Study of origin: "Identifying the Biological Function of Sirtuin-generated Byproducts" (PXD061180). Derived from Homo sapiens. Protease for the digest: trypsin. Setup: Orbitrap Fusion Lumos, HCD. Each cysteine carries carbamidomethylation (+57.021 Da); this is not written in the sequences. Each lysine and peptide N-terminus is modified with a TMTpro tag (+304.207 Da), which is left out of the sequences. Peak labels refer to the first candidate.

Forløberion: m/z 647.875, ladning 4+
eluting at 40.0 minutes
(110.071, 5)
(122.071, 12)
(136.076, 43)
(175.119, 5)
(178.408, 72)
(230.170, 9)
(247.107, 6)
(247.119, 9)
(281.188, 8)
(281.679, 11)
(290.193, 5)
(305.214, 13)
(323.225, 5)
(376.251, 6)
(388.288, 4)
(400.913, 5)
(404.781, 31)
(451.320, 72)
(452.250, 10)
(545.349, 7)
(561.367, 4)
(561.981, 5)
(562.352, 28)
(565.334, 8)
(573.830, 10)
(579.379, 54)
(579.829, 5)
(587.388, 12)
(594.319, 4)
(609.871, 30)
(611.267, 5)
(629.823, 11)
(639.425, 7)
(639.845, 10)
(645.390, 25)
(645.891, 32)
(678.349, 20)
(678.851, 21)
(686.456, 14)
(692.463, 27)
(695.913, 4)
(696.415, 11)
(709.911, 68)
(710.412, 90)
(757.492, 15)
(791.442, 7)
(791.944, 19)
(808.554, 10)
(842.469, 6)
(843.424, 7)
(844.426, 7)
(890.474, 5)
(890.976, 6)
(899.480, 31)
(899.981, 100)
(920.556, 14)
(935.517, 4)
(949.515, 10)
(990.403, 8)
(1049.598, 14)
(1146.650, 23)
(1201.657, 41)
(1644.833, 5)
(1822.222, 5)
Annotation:
immonium Y	136.076
y2-NH3++	281.679
y2++	290.193
intact tag	305.214
b1+	376.251
b2++	404.781
y1+	451.320
b5++	545.349
y2-H2O+	561.367
y2-NH3+	562.352
y2+	579.379
b6++	609.871
int(PPSEAE)	611.267
b7++	645.390
b7++ M+1	645.891
y3+	692.463
b8++	709.911
b8++ M+1	710.412
b9++	791.442
b2+	808.554
b11-H2O++	890.474
y13++	890.976
b11++	899.480
Hits:
  AKPPSEAEYTDVLQK 99%
Chemical formula: C98[13C]21H193N21[15N]6O35; Share of listed intensity explained: 52%; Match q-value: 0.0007; Precursor neutral mass: 2587.471 Da